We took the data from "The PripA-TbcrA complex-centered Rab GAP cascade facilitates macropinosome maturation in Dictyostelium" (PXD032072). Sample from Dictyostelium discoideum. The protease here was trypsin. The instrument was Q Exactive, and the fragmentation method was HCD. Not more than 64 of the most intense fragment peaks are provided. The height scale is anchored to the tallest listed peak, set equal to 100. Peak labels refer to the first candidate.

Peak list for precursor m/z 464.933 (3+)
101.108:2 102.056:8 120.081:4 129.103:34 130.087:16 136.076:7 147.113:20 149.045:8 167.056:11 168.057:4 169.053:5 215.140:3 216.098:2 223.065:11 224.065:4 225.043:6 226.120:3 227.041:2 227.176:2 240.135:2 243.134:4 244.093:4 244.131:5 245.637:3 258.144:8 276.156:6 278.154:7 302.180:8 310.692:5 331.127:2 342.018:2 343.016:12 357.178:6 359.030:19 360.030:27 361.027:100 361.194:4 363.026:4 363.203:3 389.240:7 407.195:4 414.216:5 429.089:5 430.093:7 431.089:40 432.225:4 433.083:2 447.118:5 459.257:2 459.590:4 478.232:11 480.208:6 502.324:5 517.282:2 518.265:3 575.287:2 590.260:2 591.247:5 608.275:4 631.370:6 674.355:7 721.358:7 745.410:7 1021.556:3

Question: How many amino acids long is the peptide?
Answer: 11 amino acid residues.

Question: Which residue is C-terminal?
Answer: Lysine, K.

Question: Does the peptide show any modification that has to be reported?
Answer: Nope.

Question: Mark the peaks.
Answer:
  147.113 y1
  276.156 y2
  389.240 y3
  502.324 y4
  631.370 y5
  745.410 y6
  1021.556 y8
  244.131 b2
  129.103 y1-H2O
  130.087 y1-NH3
  258.144 y2-H2O
  226.120 b2-H2O
  517.282 b4-H2O
  518.265 b4-NH3
  101.108 a1
  459.257 parent-NH3^3
  102.056 imm E
  136.076 imm Y

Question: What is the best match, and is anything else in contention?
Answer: KDKYINELLEK
Reliability: near certain, 99%
Other candidates: none found

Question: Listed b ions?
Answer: b2.